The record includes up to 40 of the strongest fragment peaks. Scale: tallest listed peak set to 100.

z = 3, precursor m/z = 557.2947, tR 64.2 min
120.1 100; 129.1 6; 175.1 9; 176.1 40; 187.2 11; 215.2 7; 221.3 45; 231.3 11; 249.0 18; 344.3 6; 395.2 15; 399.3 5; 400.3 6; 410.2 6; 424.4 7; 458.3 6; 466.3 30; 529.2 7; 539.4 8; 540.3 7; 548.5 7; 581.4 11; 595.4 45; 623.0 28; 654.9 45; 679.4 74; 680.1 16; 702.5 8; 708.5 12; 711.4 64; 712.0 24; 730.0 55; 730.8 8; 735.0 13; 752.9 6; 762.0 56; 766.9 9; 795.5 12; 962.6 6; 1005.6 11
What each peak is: 175.1 (y1 +R) | 395.2 (y3 +GY) | 466.3 (y4 +A) | 595.4 (y5 +E) | 708.5 (y6 +I) | 795.5 (y7 +S) | 1005.6 (y9 +PL) | 581.4 (y10++ +R) | 654.9 (y11++ +M[+15.9949]) | 711.4 (y12++ +I) | 762.0 (y13++ +T) | 249.0 (b2 +FT) | 962.6 (b8) | 702.5 (y12-H2O++) | 752.9 (y13-H2O++) | 344.3 (b3-H2O) | 221.3 (a2) | 120.1 (Imm-F)
Assignment: FTIM[+15.9949]RPLSIEAGYR
Confidence: 0.50
Next best: FTLM[+15.9949]RPLSIEAGYR (prob. 0.50)
The sequence fits with Ile and with Leu.

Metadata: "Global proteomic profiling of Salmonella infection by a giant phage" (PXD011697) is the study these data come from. Experimental condition: organism: Salmonella enterica serovar Typhimurium; material: cells; medium: M9CA medium with glucose. Cleavage enzyme: trypsin. Instrument used: Orbitrap Fusion Lumos. Low-resolution MS/MS; allow 0.5 m/z on fragment masses.